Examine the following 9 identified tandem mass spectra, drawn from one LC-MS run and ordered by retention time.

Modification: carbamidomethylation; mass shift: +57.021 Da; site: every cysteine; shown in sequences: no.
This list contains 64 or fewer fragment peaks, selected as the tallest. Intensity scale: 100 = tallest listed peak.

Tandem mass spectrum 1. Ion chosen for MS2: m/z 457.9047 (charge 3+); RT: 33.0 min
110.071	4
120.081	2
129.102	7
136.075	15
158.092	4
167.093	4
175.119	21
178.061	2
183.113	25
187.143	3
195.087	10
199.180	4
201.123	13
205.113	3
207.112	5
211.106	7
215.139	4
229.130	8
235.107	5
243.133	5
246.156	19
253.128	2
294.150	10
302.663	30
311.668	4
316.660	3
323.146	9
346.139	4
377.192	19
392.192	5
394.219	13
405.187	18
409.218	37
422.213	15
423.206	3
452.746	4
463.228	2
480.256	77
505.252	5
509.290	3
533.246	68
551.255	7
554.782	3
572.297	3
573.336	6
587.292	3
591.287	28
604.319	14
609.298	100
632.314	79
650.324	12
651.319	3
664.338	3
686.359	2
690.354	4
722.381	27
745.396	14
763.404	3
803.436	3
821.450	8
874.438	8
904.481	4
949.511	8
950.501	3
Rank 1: Q[Deamidated]VGHQVLEAYAR
Confidence in the match: very high
Modified residues: deamidation on Q1; Explained intensity: 78%; Bond coverage: 9 of 11; Protein match: Ubiquitin carboxyl-terminal hydrolase 38 (USP38, Q8NB14); Species: Homo sapiens
Fragment assignments:
imm(H): 110.07
imm(Y): 136.08
y1-NH3: 158.09
GH-CO internal: 167.09
y1: 175.12
GH internal: 195.09
a2: 201.12
y3++: 205.11
AY-CO internal: 207.11
b2-H2O: 211.11
LE-CO internal: 215.14
y2-NH3: 229.13
AY internal: 235.11
LE internal: 243.13
y2: 246.16
b6-H2O++: 316.66
GHQ internal: 323.15
y3-NH3: 392.19
b4-H2O: 405.19
y3: 409.22
VGHQ internal: 422.21
y4-NH3: 463.23
y4: 480.26
b5-H2O: 533.25
b5: 551.26
y10++: 572.30
y5-H2O: 591.29
y5: 609.30
b6-H2O: 632.31
b6: 650.32
y6: 722.38
b7-H2O: 745.40
b7: 763.40
y7-H2O: 803.44
y7: 821.45
b8-H2O: 874.44
y8: 949.51

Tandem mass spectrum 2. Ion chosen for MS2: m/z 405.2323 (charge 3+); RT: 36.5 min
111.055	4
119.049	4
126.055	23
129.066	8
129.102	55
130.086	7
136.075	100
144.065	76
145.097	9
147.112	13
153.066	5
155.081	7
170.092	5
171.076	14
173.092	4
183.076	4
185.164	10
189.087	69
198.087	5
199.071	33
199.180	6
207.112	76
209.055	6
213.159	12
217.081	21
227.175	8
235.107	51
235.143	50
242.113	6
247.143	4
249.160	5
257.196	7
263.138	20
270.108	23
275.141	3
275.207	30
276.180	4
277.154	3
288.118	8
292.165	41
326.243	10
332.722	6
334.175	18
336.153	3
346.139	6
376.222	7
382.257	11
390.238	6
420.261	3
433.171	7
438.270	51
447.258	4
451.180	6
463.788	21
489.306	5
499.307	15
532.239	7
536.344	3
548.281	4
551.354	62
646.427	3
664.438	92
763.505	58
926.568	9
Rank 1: DTAYVLLYKK
Confidence in the match: very high
Modified residues: none; Explained intensity: 85%; Bond coverage: 8 of 9; Protein match: Ubiquitin carboxyl-terminal hydrolase 38 (USP38, Q8NB14); Species: Homo sapiens
Fragment assignments:
y1-H2O: 129.10
y1-NH3: 130.09
imm(Y): 136.08
TA-CO internal: 145.10
y1: 147.11
TA-H2O internal: 155.08
TA internal: 173.09
VL-CO internal: 185.16
a2: 189.09
b2-H2O: 199.07
LL-CO internal: 199.18
AY-CO internal: 207.11
VL internal: 213.16
b2: 217.08
LL internal: 227.18
AY internal: 235.11
YV-CO internal: 235.14
LY-CO internal: 249.16
y2-H2O: 257.20
YV internal: 263.14
b3-H2O: 270.11
y2: 275.21
y4++: 276.18
LY internal: 277.15
b3: 288.12
YK internal: 292.17
VLL internal: 326.24
y5++: 332.72
AYV internal: 334.18
TAY internal: 336.15
YVL internal: 376.22
y6++: 382.26
LLY internal: 390.24
y3-H2O: 420.26
b4-H2O: 433.17
y3: 438.27
AYVL internal: 447.26
b4: 451.18
y7++: 463.79
YVLL internal: 489.31
y8++: 499.31
b5-H2O: 532.24
y4: 551.35
y5: 664.44
y6: 763.51
y7: 926.57

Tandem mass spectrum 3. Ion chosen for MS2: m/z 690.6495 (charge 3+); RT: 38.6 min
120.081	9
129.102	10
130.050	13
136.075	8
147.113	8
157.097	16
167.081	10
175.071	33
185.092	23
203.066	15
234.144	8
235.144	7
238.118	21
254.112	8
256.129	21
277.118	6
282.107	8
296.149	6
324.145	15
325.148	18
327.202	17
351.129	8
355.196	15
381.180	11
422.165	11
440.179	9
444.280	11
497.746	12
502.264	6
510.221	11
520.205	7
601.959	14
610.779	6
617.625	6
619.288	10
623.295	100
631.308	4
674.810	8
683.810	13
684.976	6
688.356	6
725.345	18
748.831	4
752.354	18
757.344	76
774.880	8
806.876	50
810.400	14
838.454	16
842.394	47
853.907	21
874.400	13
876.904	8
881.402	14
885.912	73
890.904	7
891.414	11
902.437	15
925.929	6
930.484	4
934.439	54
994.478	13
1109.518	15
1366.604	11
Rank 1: DSPSAVFEQDLENKEM[Oxidation]SK
Confidence in the match: very high
Modified residues: oxidation on M16; Explained intensity: 80%; Bond coverage: 15 of 17; Protein match: Ubiquitin carboxyl-terminal hydrolase 38 (USP38, Q8NB14); Species: Homo sapiens
Fragment assignments:
imm(F): 120.08
y1-H2O: 129.10
y1: 147.11
SP-CO internal: 157.10
SP-H2O internal: 167.08
a2: 175.07
SP internal: 185.09
b2: 203.07
y2: 234.14
PSA-H2O internal: 238.12
PSA internal: 256.13
FE internal: 277.12
b3-H2O: 282.11
PSAV internal: 355.20
y3: 381.18
b5-H2O: 440.18
y8++: 497.75
PSAVF internal: 502.26
y4: 510.22
FEQD internal: 520.21
y10-NH3++: 610.78
y10++: 619.29
y16+++: 623.30
PSAVFE internal: 631.31
y11-H2O++: 674.81
y11++: 683.81
parent-NH3+++: 684.98
y6-CH4SO: 688.36
y12-CH4SO++: 725.35
y12-NH3++: 748.83
y6: 752.35
y12++: 757.34
y13-CH4SO++: 774.88
y13++: 806.88
y14-CH4SO++: 810.40
y14++: 842.39
y15-H2O++: 876.90
y7: 881.40
y15++: 885.91
y16-CH4SO++: 902.44
y16-NH3++: 925.93
y8-CH4SO: 930.48
y16++: 934.44
y8: 994.48
y9: 1109.52
y11: 1366.60

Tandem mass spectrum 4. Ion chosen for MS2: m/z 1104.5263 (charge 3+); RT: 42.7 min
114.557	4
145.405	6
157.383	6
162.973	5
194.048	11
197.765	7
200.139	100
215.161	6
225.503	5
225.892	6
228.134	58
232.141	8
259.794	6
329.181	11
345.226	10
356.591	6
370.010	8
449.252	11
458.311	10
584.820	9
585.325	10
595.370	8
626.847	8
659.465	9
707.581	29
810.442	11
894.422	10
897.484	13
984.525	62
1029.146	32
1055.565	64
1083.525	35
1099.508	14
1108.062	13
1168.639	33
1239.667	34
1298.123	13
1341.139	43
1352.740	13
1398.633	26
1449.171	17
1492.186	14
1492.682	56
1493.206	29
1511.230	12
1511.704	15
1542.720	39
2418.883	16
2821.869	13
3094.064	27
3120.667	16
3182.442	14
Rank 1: NITSTDSSYQM[Oxidation]YHQSEALALASSQSHLLGR
Confidence in the match: high
Modified residues: oxidation on M11; Explained intensity: 50%; Bond coverage: 13 of 29; Protein match: Ubiquitin carboxyl-terminal hydrolase 38 (USP38, Q8NB14); Species: Homo sapiens
Fragment assignments:
a2: 200.14
b2: 228.13
y2: 232.14
b3: 329.18
y3: 345.23
y8++: 449.25
y4: 458.31
y11++: 584.82
y11++ isotope: 585.33
y5: 595.37
y8: 897.48
y9: 984.53
y10: 1055.57
y20++: 1108.06
y11: 1168.64
y12: 1239.67
y13: 1352.74
y27++: 1492.19
y28++: 1542.72

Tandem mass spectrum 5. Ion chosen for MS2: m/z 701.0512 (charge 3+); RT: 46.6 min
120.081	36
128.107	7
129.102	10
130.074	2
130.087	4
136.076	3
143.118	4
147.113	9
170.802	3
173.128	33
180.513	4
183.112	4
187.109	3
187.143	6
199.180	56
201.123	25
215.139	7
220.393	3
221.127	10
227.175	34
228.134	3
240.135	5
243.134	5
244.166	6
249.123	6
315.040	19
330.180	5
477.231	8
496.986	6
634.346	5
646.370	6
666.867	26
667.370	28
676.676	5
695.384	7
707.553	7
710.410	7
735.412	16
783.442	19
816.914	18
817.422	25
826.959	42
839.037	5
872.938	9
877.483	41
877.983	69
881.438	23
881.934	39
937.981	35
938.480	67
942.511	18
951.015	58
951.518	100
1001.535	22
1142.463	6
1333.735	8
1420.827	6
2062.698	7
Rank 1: VTFTSFQSVQKITSRFPK
Confidence in the match: high
Modified residues: none; Explained intensity: 48%; Bond coverage: 8 of 17; Protein match: Ubiquitin carboxyl-terminal hydrolase 38 (USP38, Q8NB14); Species: Homo sapiens
Fragment assignments:
imm(F): 120.08
y1-H2O: 129.10
y1-NH3: 130.09
y1: 147.11
a2: 173.13
b2-H2O: 183.11
b2: 201.12
y2: 244.17
b3-H2O: 330.18
y16+++: 634.35
y6: 735.41
y13++: 783.44
y14++: 826.96
y15++: 877.48
y15++ isotope: 877.98
y16++: 951.02
y16++ isotope: 951.52
y17++: 1001.54

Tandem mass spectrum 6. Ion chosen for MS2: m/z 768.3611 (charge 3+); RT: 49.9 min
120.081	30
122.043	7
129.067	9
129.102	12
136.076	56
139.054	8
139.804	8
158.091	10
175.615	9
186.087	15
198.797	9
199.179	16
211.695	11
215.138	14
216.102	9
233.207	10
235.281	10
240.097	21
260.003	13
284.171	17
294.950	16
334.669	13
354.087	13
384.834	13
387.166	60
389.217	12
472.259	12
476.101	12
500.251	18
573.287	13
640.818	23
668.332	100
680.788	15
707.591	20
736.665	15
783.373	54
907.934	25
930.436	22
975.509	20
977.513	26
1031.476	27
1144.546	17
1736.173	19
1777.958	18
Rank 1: EQFLQYAYDITFDPDTAHK selected as M+1
Confidence in the match: high
Modified residues: none; Explained intensity: 54%; Bond coverage: 6 of 18; Protein match: Tripartite motif-containing protein 16 (TRIM16, O95361); Species: Homo sapiens
Fragment assignments:
imm(F): 120.08
y1-H2O: 129.10
imm(Y): 136.08
IT internal: 215.14
b2-H2O: 240.10
y2: 284.17
y6++: 334.67
b3-H2O: 387.17
QFL internal: 389.22
b4-H2O: 500.25
y6: 668.33
y7: 783.37
y8: 930.44
y9: 1031.48
y10: 1144.55

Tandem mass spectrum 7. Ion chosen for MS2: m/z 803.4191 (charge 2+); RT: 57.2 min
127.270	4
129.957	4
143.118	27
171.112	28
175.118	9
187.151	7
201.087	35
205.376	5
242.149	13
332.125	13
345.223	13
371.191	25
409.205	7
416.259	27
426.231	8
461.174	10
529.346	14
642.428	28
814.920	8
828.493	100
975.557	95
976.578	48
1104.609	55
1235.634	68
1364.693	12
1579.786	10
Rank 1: AVAEMQ[Deamidated]FGELLAAVR
Confidence in the match: very high
Modified residues: deamidation on Q6; Explained intensity: 83%; Bond coverage: 11 of 14; Protein match: Tripartite motif-containing protein 16 (TRIM16, O95361); Species: Homo sapiens
Fragment assignments:
a2: 143.12
b2: 171.11
y1: 175.12
AE internal: 201.09
b3: 242.15
AEM internal: 332.13
y3: 345.22
b4: 371.19
y4: 416.26
y5: 529.35
y6: 642.43
y8: 828.49
y9: 975.56
y10: 1104.61
y11: 1235.63
y12: 1364.69

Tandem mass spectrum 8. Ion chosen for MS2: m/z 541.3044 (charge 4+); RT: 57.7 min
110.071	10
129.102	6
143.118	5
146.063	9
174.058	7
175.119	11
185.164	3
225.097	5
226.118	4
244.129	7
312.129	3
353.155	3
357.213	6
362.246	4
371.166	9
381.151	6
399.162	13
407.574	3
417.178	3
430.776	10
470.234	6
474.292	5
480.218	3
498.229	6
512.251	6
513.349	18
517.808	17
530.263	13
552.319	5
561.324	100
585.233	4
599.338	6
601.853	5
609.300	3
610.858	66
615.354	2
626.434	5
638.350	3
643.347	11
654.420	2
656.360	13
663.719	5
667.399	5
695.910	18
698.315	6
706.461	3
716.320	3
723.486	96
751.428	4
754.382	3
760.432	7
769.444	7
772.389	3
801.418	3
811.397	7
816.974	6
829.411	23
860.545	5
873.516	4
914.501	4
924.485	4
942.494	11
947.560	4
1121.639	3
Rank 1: [Acetyl]-MDKILEGLVSSSHPLPLKR
Confidence in the match: very high
Modified residues: acetylation on the N-terminus; Explained intensity: 85%; Bond coverage: 15 of 18; Protein match: Ubiquitin carboxyl-terminal hydrolase 38 (USP38, Q8NB14); Species: Homo sapiens
Fragment assignments:
imm(H): 110.07
a1: 146.06
b1: 174.06
y1: 175.12
SH internal: 225.10
DK internal: 244.13
SSH internal: 312.13
DKI internal: 357.21
y6++: 362.25
SSSH internal: 399.16
y11+++: 407.57
b3: 417.18
y7++: 430.78
y8++: 474.29
b4-H2O: 512.25
y4: 513.35
y9++: 517.81
b4: 530.26
y10-H2O++: 552.32
y10++: 561.32
y11-H2O++: 601.85
y11++: 610.86
a5: 615.35
y5: 626.43
b5: 643.35
y18+++: 663.72
y12++: 667.40
y13++: 695.91
y6-NH3: 706.46
y6: 723.49
y14-H2O++: 751.43
b6-H2O: 754.38
y14++: 760.43
b6: 772.39
a7: 801.42
b7-H2O: 811.40
y15++: 816.97
b7: 829.41
y7: 860.55
y16++: 873.52
a8: 914.50
b8-H2O: 924.49
b8: 942.49
y10: 1121.64

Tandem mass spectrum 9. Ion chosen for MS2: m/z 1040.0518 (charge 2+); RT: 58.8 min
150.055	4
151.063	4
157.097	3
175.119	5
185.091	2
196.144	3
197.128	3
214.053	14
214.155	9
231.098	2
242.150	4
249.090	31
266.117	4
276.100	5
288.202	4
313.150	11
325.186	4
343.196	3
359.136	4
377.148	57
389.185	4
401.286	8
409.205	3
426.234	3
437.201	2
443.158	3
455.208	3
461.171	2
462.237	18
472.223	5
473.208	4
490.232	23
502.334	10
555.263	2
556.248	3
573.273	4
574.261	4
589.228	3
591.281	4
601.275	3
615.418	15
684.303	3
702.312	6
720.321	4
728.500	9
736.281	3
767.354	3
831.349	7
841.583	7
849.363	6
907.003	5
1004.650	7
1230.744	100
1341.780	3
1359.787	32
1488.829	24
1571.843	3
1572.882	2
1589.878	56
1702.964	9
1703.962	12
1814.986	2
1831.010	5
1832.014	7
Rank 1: TM[Oxidation]QITEEPEYLILTLLR
Confidence in the match: very high
Modified residues: oxidation on M2; Explained intensity: 87%; Bond coverage: 14 of 16; Protein match: Ubiquitin carboxyl-terminal hydrolase 38 (USP38, Q8NB14); Species: Homo sapiens
Fragment assignments:
y1: 175.12
b2-CH4SO: 185.09
QI-CO internal: 214.16
TE internal: 231.10
QI internal: 242.15
b2: 249.09
M[Oxidation]Q internal: 276.10
y2: 288.20
b3-CH4SO: 313.15
QIT-H2O internal: 325.19
QIT internal: 343.20
b3-H2O: 359.14
b3: 377.15
M[Oxidation]QI internal: 389.19
y3: 401.29
b4-CH4SO: 426.23
a4: 462.24
b4-H2O: 472.22
b4-NH3: 473.21
b4: 490.23
y4: 502.33
b5-H2O: 573.27
b5: 591.28
y5: 615.42
b6-H2O: 702.31
b6: 720.32
y6: 728.50
b7-H2O: 831.35
y7: 841.58
b7: 849.36
y15-H2O++: 907.00
y8: 1004.65
y10: 1230.74
y11-H2O: 1341.78
y11: 1359.79
y12: 1488.83
y13: 1589.88
y14: 1702.96
y14 isotope: 1703.96
y15: 1831.01
y15 isotope: 1832.01

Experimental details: The sample was sourced from Homo sapiens. The digestion used trypsin. Peptides were fragmented with HCD.